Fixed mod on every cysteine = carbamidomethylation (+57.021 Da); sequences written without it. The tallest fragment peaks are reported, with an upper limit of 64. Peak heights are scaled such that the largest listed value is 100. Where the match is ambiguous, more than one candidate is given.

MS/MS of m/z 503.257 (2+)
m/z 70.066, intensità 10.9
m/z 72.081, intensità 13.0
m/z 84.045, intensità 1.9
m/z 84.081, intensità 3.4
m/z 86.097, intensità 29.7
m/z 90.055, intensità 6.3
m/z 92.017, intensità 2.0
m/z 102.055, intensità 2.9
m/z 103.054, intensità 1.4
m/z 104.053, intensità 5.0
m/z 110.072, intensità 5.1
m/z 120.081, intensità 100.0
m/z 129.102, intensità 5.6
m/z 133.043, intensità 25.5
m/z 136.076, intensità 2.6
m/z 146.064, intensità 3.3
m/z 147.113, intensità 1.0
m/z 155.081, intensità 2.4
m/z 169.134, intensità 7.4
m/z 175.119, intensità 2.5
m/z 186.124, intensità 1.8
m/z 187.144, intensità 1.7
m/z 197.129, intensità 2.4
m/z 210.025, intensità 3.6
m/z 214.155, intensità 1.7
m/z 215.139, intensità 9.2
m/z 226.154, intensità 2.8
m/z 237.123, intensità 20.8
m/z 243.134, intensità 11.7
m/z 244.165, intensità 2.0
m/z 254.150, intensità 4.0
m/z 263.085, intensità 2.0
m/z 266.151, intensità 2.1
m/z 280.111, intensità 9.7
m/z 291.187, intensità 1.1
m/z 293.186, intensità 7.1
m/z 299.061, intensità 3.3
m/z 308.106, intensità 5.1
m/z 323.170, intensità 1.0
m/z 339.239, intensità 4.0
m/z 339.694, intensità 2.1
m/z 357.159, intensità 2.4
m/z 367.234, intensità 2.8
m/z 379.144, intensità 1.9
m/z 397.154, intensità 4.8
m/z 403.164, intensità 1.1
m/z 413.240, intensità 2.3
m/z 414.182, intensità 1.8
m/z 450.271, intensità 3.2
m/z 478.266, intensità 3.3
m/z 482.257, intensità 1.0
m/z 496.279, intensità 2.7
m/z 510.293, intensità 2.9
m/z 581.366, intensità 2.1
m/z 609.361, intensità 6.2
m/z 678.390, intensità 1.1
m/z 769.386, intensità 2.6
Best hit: IELGPVCFA
Conf.: almost certain
Modified residues: only the fixed ones
Bonds covered: 6 of 8
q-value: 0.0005
Protein's organism: Nematostella vectensis
Order not fixed by the main ion series: I1-E2, L3-G4
Matched peaks:
m/z 70.066, intensità 10.9 = imm P
m/z 72.081, intensità 13.0 = imm V
m/z 84.045, intensità 1.9 = imm E-H2O
m/z 84.081, intensità 3.4 = ?
m/z 86.097, intensità 29.7 = imm L/I
m/z 90.055, intensità 6.3 = y1
m/z 92.017, intensità 2.0 = ?
m/z 102.055, intensità 2.9 = imm E
m/z 103.054, intensità 1.4 = ?
m/z 104.053, intensità 5.0 = ?
m/z 110.072, intensità 5.1 = ?
m/z 120.081, intensità 100.0 = imm F
m/z 129.102, intensità 5.6 = ?
m/z 133.043, intensità 25.5 = imm C(cam)
m/z 136.076, intensità 2.6 = ?
m/z 146.064, intensità 3.3 = ?
m/z 147.113, intensità 1.0 = ?
m/z 155.081, intensità 2.4 = int(GP)
m/z 169.134, intensità 7.4 = int(PV-CO)
m/z 175.119, intensità 2.5 = ?
m/z 186.124, intensità 1.8 = ?
m/z 187.144, intensità 1.7 = ?
m/z 197.129, intensità 2.4 = int(PV)
m/z 210.025, intensità 3.6 = ?
m/z 214.155, intensità 1.7 = ?
m/z 215.139, intensità 9.2 = a2
m/z 226.154, intensità 2.8 = ?
m/z 237.123, intensità 20.8 = y2
m/z 243.134, intensità 11.7 = b2
m/z 244.165, intensità 2.0 = ?
m/z 254.150, intensità 4.0 = int(GPV)
m/z 263.085, intensità 2.0 = ?
m/z 266.151, intensità 2.1 = ?
m/z 280.111, intensità 9.7 = int(CF-CO)
m/z 291.187, intensità 1.1 = ?
m/z 293.186, intensità 7.1 = ?
m/z 299.061, intensità 3.3 = ?
m/z 308.106, intensità 5.1 = int(CF)
m/z 323.170, intensità 1.0 = ?
m/z 339.239, intensità 4.0 = ?
m/z 339.694, intensità 2.1 = ?
m/z 357.159, intensità 2.4 = int(PVC)
m/z 367.234, intensità 2.8 = int(LGPV)
m/z 379.144, intensità 1.9 = y3-H2O
m/z 397.154, intensità 4.8 = y3
m/z 403.164, intensità 1.1 = ?
m/z 413.240, intensità 2.3 = b4
m/z 414.182, intensità 1.8 = int(GPVC)
m/z 450.271, intensità 3.2 = ?
m/z 478.266, intensità 3.3 = ?
m/z 482.257, intensità 1.0 = ?
m/z 496.279, intensità 2.7 = ?
m/z 510.293, intensità 2.9 = b5
m/z 581.366, intensità 2.1 = a6
m/z 609.361, intensità 6.2 = b6
m/z 678.390, intensità 1.1 = ?
m/z 769.386, intensità 2.6 = b7

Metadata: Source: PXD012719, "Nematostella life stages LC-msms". Sample source (organism): Nematostella vectensis. For digestion, trypsin was used. Instrument = Q Exactive. The software merged each recognised isotope cluster into one peak at charge 1.